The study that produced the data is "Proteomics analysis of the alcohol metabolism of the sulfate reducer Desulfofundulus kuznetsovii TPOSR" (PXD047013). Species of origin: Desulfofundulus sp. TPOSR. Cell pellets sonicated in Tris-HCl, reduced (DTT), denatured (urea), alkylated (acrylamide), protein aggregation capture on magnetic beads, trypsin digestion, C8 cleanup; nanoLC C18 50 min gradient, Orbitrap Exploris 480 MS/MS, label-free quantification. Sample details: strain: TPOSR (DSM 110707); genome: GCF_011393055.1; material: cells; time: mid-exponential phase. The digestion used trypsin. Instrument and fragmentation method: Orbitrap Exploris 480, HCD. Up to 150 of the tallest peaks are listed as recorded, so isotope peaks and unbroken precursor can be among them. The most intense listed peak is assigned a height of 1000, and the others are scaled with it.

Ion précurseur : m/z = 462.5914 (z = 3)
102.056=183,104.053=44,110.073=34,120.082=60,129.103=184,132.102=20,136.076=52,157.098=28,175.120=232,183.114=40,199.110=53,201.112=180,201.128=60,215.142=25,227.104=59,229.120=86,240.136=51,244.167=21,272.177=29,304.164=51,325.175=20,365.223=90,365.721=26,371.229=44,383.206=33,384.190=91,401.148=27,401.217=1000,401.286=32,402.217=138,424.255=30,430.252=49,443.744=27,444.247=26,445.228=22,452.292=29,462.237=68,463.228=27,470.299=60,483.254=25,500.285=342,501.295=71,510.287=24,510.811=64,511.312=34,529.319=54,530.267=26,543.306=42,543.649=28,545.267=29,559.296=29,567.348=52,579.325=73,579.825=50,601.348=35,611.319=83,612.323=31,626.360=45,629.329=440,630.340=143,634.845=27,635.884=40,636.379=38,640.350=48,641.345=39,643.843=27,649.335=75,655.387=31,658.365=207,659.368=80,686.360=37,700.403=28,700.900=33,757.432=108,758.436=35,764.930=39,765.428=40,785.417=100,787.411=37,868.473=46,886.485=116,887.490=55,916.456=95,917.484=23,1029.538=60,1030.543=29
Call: VEKLMGVEVPER (99%)
Mods: none
Theoretical neutral mass: 1384.7384 Da
Intensity explained: 73%
From protein: NADH-quinone oxidoreductase subunit D (nuoD, A0A1M6KVT4)
Protein positions: 81-92
Precursor neutral mass: 1384.752 Da
Cleavage: one end was not made by the enzyme
Residues the ladder does not order: none
Marked peaks: 102.056 -> imm E | 104.053 -> imm M | 129.103 -> internal-GV-CO | 157.098 -> internal-GV | 175.120 -> y1 | 199.110 -> internal-PE-CO | 201.112 -> y3^2 | 201.128 -> a2 | 227.104 -> internal-PE | 229.120 -> b2 | 304.164 -> y2 | 371.229 -> internal-EKL | 383.206 -> y3-H2O | 384.190 -> y3-NH3 | 401.217 -> y3 | 402.217 -> y3 iso1 | 430.252 -> internal-KLMG | 443.744 -> b8^2 | 444.247 -> b8^2 iso1 | 452.292 -> b4-H2O | 470.299 -> b4 | 483.254 -> y4-NH3 | 500.285 -> y4 | 579.325 -> y10^2 | 579.825 -> y10^2 iso1 | 601.348 -> b5 | 611.319 -> y5-H2O | 612.323 -> y5-H2O iso1 | 629.329 -> y5 | 634.845 -> y11-H2O^2 | 640.350 -> b6-H2O | 641.345 -> b6-NH3 | 643.843 -> y11^2 | 658.365 -> b6 | 659.368 -> b6 iso1 | 757.432 -> b7 | 758.436 -> b7 iso1 | 785.417 -> y7 | 868.473 -> b8-H2O | 886.485 -> b8 | 887.490 -> b8 iso1 | 916.456 -> y8 | 1029.538 -> y9 | 1030.543 -> y9 iso1